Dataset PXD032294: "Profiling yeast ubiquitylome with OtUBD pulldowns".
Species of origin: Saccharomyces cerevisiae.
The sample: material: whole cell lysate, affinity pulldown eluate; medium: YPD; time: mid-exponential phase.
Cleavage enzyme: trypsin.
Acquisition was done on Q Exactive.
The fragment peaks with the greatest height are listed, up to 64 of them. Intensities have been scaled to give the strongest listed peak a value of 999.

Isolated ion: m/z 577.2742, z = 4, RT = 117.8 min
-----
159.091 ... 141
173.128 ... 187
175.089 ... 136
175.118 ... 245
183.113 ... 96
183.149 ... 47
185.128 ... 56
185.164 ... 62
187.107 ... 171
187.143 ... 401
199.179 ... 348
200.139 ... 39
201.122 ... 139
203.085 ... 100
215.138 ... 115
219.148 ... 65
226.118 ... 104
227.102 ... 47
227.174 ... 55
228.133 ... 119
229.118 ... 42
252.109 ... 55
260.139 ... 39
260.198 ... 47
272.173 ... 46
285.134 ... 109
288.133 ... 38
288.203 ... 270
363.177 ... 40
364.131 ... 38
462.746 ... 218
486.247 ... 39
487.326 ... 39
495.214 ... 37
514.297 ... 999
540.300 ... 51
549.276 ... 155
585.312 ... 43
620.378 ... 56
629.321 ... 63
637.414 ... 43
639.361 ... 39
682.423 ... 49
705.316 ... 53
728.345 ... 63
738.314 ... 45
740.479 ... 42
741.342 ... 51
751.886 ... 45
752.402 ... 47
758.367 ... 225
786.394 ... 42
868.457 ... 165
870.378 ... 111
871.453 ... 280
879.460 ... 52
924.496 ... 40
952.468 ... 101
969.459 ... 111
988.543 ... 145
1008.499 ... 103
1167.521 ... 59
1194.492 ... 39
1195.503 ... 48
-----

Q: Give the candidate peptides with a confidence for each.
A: MAFHNHLNDFAHIEDPLER [99%]

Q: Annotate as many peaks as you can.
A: y1 (175.118) | y4 (514.297) | y5 (629.321) | y6 (758.367) | y7 (871.453) | y8 (1008.499) | y12 2+ (728.345) | b2 (203.085) | b6 (738.314) | y6-NH3 (741.342) | a2 (175.089)

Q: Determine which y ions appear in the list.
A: y1, y4, y5, y6, y7, y8 and y12.

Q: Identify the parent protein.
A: Inorganic phosphate transporter PHO84 (PHO84, P25297), residues 27 to 45.

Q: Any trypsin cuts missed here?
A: Zero.

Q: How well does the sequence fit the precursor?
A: The m/z calculates to 577.2747, so the error is -0.9 ppm.